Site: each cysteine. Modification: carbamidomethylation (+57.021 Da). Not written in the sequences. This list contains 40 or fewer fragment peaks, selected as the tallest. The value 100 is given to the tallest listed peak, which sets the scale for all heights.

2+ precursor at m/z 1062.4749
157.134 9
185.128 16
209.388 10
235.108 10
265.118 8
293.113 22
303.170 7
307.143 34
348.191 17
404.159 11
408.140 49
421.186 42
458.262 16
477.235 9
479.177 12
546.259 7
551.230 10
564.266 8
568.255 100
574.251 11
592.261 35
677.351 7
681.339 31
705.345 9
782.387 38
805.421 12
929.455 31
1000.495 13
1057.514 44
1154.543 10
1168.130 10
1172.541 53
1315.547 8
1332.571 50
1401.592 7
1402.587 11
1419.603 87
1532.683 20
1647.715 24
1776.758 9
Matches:
* LAYEDLSCN(deam)GAFTIFNCK (99%)
Modifications: deamidation on N9
Molecular formula: C93H138N22O31S2
Bonds covered: 15 of 17
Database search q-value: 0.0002
Protein: NAD-reducing hydrogenase HoxS subunit alpha (hoxF, P22317)
Protein positions: 463-480
Taxon: Cupriavidus necator
Order not fixed by the main ion series: L1-A2, C17-K18
Annotation:
m/z 307.14: y2
m/z 421.19: y3
m/z 568.26: y4
m/z 681.34: y5
m/z 782.39: y6
m/z 929.46: y7
m/z 1000.50: y8
m/z 1057.51: y9
m/z 1172.54: y10
m/z 1332.57: y11
m/z 1419.60: y12
m/z 1532.68: y13
m/z 1647.72: y14
m/z 1776.76: y15
m/z 185.13: b2
m/z 348.19: b3
m/z 477.24: b4
m/z 592.26: b5
m/z 705.35: b6
m/z 404.16: y3-NH3
m/z 551.23: y4-NH3
m/z 1315.55: y11-NH3
m/z 1401.59: y12-H2O
m/z 1402.59: y12-NH3
m/z 574.25: b5-H2O
m/z 157.13: a2
m/z 564.27: a5
m/z 677.35: a6
m/z 235.11: int AY
m/z 265.12: int YE-CO
m/z 293.11: int YE
m/z 408.14: int YED
m/z 479.18: int AYED

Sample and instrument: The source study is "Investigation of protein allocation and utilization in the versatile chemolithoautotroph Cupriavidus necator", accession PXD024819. The biological material was derived from Cupriavidus necator H16. Recorded for this sample: strain: H16 (DSM 428); genome: GCA_000009285.2; material: whole cells; setting: chemostat steady state; medium: minimal medium, ammonium limitation (fructose carbon source); dilution rate: 0.20 per hour. Peptides were generated by digestion with trypsin. Fragment spectra were generated by HCD and measured on Q Exactive HF.